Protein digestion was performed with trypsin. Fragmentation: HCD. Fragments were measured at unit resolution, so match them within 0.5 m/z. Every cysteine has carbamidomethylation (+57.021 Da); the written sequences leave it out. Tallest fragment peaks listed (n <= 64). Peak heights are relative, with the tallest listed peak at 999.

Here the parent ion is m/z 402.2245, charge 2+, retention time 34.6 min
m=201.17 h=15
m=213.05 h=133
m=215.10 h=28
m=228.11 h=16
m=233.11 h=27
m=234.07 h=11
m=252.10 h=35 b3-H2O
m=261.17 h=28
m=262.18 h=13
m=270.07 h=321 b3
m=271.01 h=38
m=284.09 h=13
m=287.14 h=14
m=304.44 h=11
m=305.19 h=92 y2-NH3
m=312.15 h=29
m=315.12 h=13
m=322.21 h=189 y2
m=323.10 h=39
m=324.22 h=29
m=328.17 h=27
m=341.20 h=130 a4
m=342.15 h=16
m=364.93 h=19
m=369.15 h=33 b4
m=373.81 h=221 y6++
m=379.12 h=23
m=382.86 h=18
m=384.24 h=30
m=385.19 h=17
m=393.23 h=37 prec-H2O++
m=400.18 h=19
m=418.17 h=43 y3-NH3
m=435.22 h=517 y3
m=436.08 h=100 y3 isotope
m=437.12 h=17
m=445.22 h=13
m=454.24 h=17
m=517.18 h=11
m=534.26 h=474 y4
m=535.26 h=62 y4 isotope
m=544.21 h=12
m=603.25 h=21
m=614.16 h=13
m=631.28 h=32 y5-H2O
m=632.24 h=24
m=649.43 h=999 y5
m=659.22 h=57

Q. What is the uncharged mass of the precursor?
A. (m/z − 1.00728) × 2 = 802.434 Da.

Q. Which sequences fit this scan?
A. GPDVLFR
Probability correct: 99%
Not ruled out: nothing close

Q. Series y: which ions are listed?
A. y2, y3, y4, y5 and y6.

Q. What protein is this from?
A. Regulatory protein RecX (recX, O31575), residues 127 to 133.

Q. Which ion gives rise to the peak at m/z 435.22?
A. The peak at m/z 435.22 belongs to y3, i.e. the last 3 residues (LFR), charge 1+.